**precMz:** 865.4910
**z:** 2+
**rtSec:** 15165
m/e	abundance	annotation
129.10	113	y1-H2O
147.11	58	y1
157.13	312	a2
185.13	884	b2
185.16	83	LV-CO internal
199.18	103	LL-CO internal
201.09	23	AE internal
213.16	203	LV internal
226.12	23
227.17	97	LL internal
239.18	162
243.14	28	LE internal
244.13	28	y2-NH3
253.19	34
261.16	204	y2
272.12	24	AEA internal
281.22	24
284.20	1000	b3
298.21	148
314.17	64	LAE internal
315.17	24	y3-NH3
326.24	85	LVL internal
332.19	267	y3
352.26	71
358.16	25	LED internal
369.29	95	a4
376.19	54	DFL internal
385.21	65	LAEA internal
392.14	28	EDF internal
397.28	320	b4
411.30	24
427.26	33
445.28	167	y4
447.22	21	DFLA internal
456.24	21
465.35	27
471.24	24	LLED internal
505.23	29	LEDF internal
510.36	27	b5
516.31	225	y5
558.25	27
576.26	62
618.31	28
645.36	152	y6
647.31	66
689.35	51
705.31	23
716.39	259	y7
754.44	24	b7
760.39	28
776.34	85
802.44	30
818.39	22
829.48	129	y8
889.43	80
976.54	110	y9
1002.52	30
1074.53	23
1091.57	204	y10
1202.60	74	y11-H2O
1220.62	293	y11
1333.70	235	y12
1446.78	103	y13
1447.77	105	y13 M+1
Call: ALVLLEDFLAEALANK (0.99)
Modified residues: none
Elemental formula: C80H132N18O24
Theoretical neutral mass: 1728.9662 Da
Error: +0.7 ppm
Backbone bonds with an ion: 14 of 15
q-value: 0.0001
Order not shown by the fragments: A1-L2

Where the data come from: The protease used was trypsin. Instrument | Q Exactive.